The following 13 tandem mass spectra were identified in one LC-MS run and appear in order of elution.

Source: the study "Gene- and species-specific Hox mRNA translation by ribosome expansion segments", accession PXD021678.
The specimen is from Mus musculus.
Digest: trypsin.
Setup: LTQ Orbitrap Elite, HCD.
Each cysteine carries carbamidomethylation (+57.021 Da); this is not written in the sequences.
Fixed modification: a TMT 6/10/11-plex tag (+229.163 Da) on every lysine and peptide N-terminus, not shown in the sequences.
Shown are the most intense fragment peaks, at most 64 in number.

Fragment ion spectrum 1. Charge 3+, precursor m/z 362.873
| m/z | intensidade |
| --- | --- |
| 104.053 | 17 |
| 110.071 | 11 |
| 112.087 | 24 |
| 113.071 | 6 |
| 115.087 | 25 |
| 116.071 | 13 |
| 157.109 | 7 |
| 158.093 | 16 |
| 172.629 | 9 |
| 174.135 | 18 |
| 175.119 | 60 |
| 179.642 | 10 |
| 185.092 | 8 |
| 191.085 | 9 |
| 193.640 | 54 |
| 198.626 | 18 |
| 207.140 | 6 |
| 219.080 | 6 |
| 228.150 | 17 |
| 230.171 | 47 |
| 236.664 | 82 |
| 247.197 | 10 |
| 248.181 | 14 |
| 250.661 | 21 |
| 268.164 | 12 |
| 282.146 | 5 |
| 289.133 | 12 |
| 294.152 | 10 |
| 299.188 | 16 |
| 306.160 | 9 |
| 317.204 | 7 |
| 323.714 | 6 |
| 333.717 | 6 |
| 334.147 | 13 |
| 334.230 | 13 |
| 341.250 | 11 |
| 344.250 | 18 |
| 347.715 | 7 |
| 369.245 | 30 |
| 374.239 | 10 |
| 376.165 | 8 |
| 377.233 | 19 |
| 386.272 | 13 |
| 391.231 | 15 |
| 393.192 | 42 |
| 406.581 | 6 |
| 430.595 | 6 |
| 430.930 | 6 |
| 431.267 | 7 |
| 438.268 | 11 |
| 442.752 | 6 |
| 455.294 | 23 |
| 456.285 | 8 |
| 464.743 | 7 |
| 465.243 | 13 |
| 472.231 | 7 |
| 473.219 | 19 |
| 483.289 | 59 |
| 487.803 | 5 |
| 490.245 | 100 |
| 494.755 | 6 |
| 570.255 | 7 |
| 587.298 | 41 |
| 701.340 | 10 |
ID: RNPPSMR
Confidence in the match: high, 99%
Labelled peaks: 104.053: immonium M, 112.087: immonium R-NH3, 157.109: y1-H2O, 158.093: y1-NH3, 175.119: y1, 185.092: int. PS, 191.085: int. SM-CO, 193.640: b1++, 219.080: int. SM, 230.171: whole tag, 250.661: b2++, 282.146: int. PPS, 289.133: y2-NH3, 294.152: y5++, 299.188: b3++, 306.160: y2, 347.715: b4++, 376.165: y3-NH3, 386.272: b1, 391.231: b5++, 393.192: y3, 472.231: y4-H2O, 473.219: y4-NH3, 483.289: b2-NH3, 490.245: y4, 587.298: y5, 701.340: y6

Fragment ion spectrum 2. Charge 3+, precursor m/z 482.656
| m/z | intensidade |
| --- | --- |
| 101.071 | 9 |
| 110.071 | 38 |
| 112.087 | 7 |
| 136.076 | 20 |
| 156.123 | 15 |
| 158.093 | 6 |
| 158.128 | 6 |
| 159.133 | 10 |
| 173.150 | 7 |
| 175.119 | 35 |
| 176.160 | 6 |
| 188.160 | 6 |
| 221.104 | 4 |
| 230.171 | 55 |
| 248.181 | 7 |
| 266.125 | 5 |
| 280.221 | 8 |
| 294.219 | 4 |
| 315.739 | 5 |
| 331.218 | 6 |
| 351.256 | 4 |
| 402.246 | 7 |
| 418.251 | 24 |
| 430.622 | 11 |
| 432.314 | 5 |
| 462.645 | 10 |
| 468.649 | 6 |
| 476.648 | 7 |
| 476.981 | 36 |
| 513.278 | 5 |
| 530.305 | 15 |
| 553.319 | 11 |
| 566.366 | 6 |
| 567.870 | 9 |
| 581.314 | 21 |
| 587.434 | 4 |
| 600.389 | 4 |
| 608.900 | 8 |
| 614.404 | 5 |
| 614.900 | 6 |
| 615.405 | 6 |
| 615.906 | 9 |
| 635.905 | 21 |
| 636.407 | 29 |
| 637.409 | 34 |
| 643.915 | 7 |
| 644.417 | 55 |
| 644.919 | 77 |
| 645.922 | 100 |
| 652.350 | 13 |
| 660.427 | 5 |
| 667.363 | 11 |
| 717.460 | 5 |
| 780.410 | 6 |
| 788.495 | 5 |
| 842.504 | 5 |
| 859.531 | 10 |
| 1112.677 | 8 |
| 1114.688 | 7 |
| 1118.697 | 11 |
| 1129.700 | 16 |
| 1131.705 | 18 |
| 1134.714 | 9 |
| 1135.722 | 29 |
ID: KAAGGAKR
Confidence in the match: fairly high, 90%
Labelled peaks: 112.087: immonium R-NH3, 158.093: y1-NH3, 175.119: y1, 230.171: whole tag, 294.219: b1++, 476.648: p-H2O+++, 476.981: p-NH3+++, 587.434: b1, 717.460: y5, 788.495: y6, 842.504: y7-NH3, 859.531: y7
Likely interfering peptide: TSYAQHQQVR/3 at m/z 482.93, with 402.246: y3, 418.251: b2, 530.305: y4, 581.314: b3, 652.350: b4, 667.363: y5, 780.410: b5

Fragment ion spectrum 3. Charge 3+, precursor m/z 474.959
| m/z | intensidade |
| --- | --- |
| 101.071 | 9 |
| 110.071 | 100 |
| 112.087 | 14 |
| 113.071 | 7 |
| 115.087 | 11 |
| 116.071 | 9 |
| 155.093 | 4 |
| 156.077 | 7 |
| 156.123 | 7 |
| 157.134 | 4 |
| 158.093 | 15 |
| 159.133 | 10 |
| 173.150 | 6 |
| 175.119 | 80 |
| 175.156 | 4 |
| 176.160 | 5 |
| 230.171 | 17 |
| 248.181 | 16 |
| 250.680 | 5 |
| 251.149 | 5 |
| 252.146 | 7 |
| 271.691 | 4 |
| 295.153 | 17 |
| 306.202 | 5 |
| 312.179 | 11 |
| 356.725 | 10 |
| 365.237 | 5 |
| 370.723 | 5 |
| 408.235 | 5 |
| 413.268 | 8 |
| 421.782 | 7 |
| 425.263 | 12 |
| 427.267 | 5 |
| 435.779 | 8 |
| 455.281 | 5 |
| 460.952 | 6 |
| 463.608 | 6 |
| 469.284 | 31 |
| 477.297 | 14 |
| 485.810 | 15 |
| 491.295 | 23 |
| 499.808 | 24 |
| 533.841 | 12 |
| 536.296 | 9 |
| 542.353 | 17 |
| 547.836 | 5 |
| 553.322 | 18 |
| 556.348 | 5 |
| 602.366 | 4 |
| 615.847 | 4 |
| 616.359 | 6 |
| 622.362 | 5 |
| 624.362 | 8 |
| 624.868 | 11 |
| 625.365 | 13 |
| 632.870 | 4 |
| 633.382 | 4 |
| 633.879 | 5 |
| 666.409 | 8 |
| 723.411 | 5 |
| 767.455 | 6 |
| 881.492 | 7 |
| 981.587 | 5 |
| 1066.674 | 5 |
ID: RRNTLQLHR
Confidence in the match: high, 99%
Labelled peaks: 101.071: immonium Q, 110.071: immonium H, 112.087: immonium R-NH3, 158.093: y1-NH3, 175.119: y1, 230.171: whole tag, 251.149: int. LH, 271.691: b2++, 295.153: y2-NH3, 312.179: y2, 370.723: b4-NH3++, 408.235: y3-NH3, 425.263: y3, 427.267: b5-NH3++, 435.779: b5++, 469.284: p-NH3+++, 491.295: b6-NH3++, 499.808: b6++, 536.296: y4-NH3, 547.836: b7-NH3++, 553.322: y4, 556.348: b7++, 666.409: y5, 767.455: y6, 881.492: y7, 981.587: b6-NH3

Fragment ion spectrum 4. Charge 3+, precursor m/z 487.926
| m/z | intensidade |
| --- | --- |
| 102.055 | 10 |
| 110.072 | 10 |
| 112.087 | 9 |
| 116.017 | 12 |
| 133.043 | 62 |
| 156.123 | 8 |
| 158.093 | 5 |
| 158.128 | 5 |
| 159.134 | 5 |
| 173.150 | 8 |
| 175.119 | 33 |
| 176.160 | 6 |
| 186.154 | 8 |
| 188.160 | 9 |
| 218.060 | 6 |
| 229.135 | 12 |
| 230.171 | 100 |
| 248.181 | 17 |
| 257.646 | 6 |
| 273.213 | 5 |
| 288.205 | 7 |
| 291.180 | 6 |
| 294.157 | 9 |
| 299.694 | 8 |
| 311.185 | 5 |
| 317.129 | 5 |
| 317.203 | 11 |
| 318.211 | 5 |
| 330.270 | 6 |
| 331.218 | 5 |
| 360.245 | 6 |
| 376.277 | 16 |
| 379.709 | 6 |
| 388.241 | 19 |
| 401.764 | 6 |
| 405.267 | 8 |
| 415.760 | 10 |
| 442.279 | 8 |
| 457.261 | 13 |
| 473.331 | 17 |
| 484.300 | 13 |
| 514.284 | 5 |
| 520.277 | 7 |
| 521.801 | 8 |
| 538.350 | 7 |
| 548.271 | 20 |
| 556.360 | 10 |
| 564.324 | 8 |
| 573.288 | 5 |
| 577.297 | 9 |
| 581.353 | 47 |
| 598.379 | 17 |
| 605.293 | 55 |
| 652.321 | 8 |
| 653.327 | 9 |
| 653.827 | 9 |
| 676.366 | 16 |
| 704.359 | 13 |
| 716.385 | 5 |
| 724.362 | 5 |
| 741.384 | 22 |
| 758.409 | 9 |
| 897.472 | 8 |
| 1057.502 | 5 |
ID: SACGVCPGRLR
Confidence in the match: high, 99%
Labelled peaks: 112.087: immonium R-NH3, 133.043: immonium C(cam), 158.093: y1-NH3, 175.119: y1, 230.171: whole tag, 288.205: y2, 291.180: y5-NH3++, 299.694: y5++, 311.185: int. PGR, 317.129: int. CGV, 317.203: b1, 360.245: a2, 379.709: y6++, 388.241: b2, 484.300: y4-NH3, 520.277: a3, 548.271: b3, 573.288: y10++, 577.297: a4, 581.353: y5-NH3, 598.379: y5, 605.293: b4, 676.366: a5, 704.359: b5, 741.384: y6-NH3, 758.409: y6, 897.472: y8-NH3, 1057.502: y9-NH3

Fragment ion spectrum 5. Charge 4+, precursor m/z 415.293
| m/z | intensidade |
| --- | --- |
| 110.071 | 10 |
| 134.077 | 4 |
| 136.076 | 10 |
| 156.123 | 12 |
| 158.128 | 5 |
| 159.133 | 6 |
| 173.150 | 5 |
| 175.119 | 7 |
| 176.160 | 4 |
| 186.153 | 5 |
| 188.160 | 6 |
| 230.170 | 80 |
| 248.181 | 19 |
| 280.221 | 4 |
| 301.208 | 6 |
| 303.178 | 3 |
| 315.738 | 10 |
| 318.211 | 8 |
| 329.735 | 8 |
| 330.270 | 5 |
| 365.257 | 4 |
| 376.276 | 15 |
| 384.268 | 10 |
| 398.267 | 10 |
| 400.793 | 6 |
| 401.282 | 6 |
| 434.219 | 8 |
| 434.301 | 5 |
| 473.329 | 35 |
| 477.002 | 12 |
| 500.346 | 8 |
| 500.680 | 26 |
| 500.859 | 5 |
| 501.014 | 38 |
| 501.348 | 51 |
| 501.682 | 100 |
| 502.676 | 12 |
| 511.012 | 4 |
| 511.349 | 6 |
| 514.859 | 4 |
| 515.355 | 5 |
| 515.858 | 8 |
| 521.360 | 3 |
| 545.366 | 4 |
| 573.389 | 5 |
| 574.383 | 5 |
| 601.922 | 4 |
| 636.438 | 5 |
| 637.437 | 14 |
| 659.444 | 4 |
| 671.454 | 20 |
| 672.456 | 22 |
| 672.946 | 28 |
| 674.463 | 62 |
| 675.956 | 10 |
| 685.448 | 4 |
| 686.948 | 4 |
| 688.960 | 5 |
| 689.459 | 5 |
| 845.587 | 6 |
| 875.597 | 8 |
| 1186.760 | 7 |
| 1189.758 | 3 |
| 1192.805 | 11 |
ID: AKAVKPK
Confidence in the match: fairly high, 90%
Labelled peaks: 230.170: whole tag, 301.208: b1, 329.735: b2++, 365.257: b3++, 376.276: y1, 473.329: y2, 500.859: y5++

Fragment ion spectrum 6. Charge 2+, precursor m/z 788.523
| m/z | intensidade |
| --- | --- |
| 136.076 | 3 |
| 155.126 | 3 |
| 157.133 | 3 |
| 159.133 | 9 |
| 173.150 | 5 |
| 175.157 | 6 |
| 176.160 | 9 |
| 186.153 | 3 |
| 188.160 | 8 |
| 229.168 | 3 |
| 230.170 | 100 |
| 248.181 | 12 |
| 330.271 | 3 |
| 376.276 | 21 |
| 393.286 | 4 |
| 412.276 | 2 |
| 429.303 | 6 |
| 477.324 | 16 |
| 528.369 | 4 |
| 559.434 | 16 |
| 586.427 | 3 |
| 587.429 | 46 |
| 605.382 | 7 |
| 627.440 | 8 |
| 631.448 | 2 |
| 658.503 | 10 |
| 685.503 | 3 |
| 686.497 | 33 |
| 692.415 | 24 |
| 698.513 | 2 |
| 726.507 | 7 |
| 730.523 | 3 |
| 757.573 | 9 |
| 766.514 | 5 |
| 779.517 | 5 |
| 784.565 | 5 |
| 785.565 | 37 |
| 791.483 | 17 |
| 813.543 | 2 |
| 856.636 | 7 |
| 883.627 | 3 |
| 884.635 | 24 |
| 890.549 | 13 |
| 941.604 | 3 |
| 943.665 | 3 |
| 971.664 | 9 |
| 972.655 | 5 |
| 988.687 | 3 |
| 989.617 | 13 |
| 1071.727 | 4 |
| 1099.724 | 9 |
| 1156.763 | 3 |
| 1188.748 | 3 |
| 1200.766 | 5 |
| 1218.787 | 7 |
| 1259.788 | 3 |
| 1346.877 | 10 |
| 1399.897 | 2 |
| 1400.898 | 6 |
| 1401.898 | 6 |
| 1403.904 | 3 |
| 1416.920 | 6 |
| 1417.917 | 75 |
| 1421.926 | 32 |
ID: KVVVSQTK
Confidence in the match: high, 99%
Labelled peaks: 230.170: whole tag, 376.276: y1, 477.324: y2, 559.434: a1, 587.429: b1, 605.382: y3, 658.503: a2, 686.497: b2, 692.415: y4, 757.573: a3, 779.517: p-H2O++, 785.565: b3, 791.483: y5, 856.636: a4, 884.635: b4, 890.549: y6, 943.665: a5, 971.664: b5, 989.617: y7, 1071.727: a6, 1099.724: b6, 1200.766: b7

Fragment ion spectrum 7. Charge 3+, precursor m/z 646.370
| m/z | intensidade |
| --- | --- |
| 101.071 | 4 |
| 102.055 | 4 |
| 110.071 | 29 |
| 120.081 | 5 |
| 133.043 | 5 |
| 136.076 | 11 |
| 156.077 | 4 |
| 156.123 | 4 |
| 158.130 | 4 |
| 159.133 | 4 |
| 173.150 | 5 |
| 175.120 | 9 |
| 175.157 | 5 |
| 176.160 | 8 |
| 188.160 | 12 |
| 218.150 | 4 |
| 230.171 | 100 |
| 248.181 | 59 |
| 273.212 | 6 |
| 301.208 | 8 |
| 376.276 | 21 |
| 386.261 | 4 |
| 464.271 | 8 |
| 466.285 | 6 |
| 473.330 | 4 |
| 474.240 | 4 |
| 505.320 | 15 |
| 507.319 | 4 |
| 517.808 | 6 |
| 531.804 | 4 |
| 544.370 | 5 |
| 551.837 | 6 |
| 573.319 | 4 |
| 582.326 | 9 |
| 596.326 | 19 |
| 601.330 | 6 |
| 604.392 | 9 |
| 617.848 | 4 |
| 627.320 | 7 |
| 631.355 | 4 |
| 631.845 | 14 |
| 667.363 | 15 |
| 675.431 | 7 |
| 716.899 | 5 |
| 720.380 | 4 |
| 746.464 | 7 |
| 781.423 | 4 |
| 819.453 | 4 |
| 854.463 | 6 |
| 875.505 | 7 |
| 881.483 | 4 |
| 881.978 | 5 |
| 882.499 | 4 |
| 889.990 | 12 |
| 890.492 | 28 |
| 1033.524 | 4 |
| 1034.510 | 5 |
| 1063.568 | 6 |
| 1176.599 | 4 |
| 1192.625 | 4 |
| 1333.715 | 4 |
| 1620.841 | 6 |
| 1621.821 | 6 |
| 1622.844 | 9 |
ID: ASKEGMEAAVEK
Confidence in the match: high, 99%
Labelled peaks: 102.055: immonium E, 230.171: whole tag, 273.212: a1, 301.208: b1, 376.276: y1, 466.285: b5++, 505.320: y2, 531.804: b6++, 596.326: b7++, 604.392: y3, 631.845: b8++, 667.363: b9++, 675.431: y4, 716.899: b10++, 746.464: y5, 781.423: b11++, 875.505: y6, 1063.568: y8, 1333.715: b9

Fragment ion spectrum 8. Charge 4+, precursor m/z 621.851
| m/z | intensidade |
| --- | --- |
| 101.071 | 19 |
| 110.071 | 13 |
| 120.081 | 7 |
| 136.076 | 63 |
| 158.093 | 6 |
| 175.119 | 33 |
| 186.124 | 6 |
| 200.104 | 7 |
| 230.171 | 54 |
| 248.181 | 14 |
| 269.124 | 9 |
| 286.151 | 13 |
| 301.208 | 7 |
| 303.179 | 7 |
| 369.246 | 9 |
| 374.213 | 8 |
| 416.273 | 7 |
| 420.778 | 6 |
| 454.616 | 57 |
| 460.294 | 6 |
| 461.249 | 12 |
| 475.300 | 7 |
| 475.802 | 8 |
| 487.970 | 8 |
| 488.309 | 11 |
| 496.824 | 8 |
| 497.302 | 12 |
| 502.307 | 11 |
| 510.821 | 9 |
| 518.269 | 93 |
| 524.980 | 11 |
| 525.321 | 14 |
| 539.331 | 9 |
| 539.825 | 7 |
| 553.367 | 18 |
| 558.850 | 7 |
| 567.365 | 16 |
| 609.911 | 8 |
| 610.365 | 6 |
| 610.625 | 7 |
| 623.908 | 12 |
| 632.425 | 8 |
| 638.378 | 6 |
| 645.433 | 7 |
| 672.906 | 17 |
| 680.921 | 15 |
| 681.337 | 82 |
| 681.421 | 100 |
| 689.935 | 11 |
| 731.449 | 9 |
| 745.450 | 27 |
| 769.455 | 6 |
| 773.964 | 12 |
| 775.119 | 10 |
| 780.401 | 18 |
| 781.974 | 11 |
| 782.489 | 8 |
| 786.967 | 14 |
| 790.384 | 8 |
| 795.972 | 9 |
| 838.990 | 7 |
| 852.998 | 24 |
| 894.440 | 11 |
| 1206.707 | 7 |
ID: KRNYILDQTNVYGSAQR
Confidence in the match: high, 99%
Labelled peaks: 101.071: immonium Q, 136.076: immonium Y, 158.093: y1-NH3, 175.119: y1, 200.104: int. AQ, 230.171: whole tag, 286.151: y2-NH3, 303.179: y2, 374.213: y3, 416.273: b6+++, 420.778: b3-NH3++, 454.616: b7+++, 461.249: y4, 497.302: b8+++, 502.307: b4-NH3++, 510.821: b4++, 518.269: y5, 558.850: b5-NH3++, 567.365: b5++, 623.908: b6++, 672.906: b7-NH3++, 681.337: y6, 681.421: b7++, 745.450: b8++, 780.401: y7, 786.967: b9-H2O++, 795.972: b9++, 852.998: b10++, 894.440: y8

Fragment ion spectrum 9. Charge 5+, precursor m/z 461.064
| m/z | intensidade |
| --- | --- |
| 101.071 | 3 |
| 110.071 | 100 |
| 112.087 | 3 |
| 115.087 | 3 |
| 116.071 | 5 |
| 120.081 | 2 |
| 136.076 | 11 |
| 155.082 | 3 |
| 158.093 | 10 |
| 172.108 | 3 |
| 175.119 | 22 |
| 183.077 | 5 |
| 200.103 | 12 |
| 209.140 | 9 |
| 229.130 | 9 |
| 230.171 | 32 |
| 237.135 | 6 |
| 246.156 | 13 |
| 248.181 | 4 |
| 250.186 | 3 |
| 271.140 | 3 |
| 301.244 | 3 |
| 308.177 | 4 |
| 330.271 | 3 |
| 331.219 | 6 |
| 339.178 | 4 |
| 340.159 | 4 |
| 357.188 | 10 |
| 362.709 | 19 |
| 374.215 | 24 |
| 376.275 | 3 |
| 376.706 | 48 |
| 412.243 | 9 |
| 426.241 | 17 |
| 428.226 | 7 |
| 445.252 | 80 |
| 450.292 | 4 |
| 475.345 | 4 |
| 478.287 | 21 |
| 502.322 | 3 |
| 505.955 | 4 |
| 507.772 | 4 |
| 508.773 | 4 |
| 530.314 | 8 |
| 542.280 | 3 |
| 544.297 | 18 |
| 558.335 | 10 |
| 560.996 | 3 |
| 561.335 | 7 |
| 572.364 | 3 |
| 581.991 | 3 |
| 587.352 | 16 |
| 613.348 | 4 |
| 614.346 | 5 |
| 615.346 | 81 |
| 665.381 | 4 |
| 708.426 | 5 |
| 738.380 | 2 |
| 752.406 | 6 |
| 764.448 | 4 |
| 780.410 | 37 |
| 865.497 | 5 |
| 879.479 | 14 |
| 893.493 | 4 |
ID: TFHHVYSGKDLIAQAR
Confidence in the match: high, 99%
Labelled peaks: 101.071: immonium Q, 110.071: immonium H, 112.087: immonium R-NH3, 120.081: immonium F, 136.076: immonium Y, 158.093: y1-NH3, 172.108: int. AQ-CO, 175.119: y1, 200.103: int. AQ, 209.140: int. HV-CO, 229.130: y2-NH3, 230.171: whole tag, 237.135: int. HV, 246.156: y2, 271.140: int. AQA, 308.177: b3++, 331.219: b1, 357.188: y3-NH3, 374.215: y3, 376.706: b4++, 426.241: b5++, 428.226: y4-NH3, 445.252: y4, 450.292: a2, 478.287: b2, 502.322: int. SGK, 505.955: b9+++, 507.772: b6++, 530.314: int. GKD, 542.280: b7-H2O++, 544.297: b10+++, 558.335: y5, 581.991: b11+++, 587.352: a3, 615.346: b3, 665.381: int. YSGK, 752.406: b4

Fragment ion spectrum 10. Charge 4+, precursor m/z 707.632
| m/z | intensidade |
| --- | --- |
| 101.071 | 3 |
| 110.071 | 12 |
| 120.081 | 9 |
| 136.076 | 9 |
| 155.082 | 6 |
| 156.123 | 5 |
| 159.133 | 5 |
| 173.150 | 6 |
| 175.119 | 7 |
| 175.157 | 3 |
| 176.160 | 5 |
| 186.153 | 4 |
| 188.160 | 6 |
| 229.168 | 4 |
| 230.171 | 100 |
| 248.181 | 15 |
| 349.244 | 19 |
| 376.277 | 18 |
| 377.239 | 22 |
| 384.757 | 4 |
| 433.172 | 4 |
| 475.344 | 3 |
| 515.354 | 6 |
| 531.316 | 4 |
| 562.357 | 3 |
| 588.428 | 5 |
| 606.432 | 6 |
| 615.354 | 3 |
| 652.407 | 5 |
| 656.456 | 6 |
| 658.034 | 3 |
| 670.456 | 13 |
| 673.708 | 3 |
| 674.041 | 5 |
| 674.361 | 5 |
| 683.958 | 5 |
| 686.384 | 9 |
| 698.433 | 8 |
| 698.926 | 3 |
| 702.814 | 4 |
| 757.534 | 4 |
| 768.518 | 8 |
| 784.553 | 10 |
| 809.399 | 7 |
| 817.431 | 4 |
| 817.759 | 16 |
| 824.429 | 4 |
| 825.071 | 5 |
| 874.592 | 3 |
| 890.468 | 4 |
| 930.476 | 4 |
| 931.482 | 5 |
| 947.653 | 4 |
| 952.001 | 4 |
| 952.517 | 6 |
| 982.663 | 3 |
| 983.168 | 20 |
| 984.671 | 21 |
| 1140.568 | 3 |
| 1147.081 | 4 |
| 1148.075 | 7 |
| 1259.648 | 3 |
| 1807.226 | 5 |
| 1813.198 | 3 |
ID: FPGYDSESKEFNAEVHRK
Confidence in the match: fairly high, 90%
Labelled peaks: 110.071: immonium H, 120.081: immonium F, 136.076: immonium Y, 230.171: whole tag, 349.244: a1, 376.277: y1, 377.239: b1, 384.757: y4++, 433.172: int. PGYD, 515.354: y2-NH3, 531.316: b3, 615.354: y8++, 652.407: y3-NH3, 673.708: y13+++, 674.041: y13+++ isotope, 768.518: y4, 809.399: b5, 817.759: y17+++, 930.476: b12++

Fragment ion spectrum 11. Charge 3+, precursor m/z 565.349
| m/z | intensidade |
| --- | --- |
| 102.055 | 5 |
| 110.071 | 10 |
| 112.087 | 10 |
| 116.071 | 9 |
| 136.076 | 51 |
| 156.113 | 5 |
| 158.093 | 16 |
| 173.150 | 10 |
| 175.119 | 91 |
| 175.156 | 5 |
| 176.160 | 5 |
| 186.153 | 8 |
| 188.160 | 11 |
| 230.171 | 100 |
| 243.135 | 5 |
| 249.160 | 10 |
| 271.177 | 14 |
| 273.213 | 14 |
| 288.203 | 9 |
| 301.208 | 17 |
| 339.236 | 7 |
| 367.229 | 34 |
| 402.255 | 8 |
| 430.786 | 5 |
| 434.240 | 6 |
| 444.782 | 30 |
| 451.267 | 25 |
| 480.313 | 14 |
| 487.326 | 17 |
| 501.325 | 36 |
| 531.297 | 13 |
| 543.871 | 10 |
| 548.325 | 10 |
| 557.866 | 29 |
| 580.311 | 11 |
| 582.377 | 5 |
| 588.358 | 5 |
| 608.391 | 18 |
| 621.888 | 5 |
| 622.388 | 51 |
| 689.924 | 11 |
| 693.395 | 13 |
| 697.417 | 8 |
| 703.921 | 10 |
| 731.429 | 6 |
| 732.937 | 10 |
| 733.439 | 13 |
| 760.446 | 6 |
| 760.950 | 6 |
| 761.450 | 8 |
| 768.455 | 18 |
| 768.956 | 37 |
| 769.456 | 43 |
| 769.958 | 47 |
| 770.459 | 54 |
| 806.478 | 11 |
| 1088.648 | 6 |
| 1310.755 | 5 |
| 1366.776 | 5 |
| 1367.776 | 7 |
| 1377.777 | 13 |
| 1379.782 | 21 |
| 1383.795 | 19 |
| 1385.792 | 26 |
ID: ATEKLLEYLR
Confidence in the match: high, 99%
Labelled peaks: 102.055: immonium E, 112.087: immonium R-NH3, 136.076: immonium Y, 158.093: y1-NH3, 175.119: y1, 230.171: whole tag, 243.135: int. LE, 271.177: y2-NH3, 273.213: a1, 288.203: y2, 301.208: b1, 402.255: b2, 434.240: y3-NH3, 444.782: b4++, 451.267: y3, 501.325: b5++, 531.297: b3, 557.866: b6++, 580.311: y4, 582.377: y7++, 588.358: int. TEK, 622.388: b7++, 693.395: y5, 697.417: y9++, 703.921: b8++, 806.478: y6

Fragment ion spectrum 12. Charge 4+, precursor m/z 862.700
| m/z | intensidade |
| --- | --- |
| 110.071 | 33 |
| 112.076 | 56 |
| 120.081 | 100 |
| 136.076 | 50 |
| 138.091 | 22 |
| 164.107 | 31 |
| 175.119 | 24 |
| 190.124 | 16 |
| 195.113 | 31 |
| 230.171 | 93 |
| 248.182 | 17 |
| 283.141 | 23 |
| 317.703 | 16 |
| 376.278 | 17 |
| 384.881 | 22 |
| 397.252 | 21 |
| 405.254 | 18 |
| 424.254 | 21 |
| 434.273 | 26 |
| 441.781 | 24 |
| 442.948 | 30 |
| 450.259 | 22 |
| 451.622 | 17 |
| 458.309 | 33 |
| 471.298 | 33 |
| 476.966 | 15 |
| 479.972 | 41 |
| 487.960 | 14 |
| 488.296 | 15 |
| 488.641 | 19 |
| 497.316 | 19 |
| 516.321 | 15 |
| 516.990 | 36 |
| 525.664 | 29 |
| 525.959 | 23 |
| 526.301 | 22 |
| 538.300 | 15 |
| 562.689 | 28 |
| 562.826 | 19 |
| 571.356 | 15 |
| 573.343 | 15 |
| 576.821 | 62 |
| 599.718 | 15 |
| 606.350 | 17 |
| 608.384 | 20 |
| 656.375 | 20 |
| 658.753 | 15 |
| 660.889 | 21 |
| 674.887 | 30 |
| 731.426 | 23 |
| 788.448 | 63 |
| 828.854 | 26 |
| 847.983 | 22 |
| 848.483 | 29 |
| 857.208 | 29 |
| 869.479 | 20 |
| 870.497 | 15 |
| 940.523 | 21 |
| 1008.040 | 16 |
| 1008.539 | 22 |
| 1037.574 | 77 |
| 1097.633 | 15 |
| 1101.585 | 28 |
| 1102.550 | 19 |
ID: GHNCPKPVLNFYEANFPANVM[+15.9949]DVIAR
Confidence in the match: fairly high, 90%
Labelled peaks: 110.071: immonium H, 120.081: immonium F, 136.076: immonium Y, 175.119: y1, 230.171: whole tag, 283.141: int. PAN, 384.881: b6+++, 424.254: b2, 450.259: b8+++, 458.309: y4, 487.960: b9+++, 488.296: b9+++ isotope, 525.959: b10+++, 538.300: b3, 573.343: y5, 576.821: b6++, 656.375: y6-CH4SO, 674.887: b8++, 731.426: b9++, 788.448: b10++, 940.523: y9-CH4SO, 1008.040: b13++, 1008.539: b13++ isotope, 1037.574: y10-CH4SO, 1101.585: y10

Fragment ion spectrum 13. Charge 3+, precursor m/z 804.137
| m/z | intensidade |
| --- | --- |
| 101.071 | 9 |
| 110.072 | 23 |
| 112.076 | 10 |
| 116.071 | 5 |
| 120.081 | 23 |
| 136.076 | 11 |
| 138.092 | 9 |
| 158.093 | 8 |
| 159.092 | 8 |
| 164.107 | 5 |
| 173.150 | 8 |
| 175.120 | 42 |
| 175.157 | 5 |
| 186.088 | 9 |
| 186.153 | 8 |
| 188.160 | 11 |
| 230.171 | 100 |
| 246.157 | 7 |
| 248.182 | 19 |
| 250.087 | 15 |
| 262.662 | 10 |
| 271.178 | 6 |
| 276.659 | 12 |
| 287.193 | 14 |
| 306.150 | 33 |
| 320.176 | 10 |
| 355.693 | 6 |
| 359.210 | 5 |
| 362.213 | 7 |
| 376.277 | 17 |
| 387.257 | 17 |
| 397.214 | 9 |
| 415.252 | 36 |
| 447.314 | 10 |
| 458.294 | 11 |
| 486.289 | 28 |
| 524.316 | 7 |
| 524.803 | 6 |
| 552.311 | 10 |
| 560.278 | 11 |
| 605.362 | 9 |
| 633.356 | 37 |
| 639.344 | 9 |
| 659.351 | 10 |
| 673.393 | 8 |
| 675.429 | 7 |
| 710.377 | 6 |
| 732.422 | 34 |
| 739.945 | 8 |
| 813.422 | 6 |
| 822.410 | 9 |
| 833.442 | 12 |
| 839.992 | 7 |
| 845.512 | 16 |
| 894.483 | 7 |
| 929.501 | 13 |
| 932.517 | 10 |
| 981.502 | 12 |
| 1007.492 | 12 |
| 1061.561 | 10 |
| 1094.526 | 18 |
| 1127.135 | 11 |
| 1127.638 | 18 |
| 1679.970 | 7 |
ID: GQAFVIFKEVTSATNALR
Confidence in the match: high, 99%
Labelled peaks: 101.071: immonium Q, 120.081: immonium F, 158.093: y1-NH3, 175.120: y1, 230.171: whole tag, 271.178: y2-NH3, 287.193: b1, 387.257: a2, 415.252: b2, 458.294: a3, 486.289: b3, 605.362: a4, 633.356: b4, 675.429: b8++, 732.422: b5, 739.945: b9++, 833.442: y8, 845.512: b6, 932.517: y9, 1061.561: y10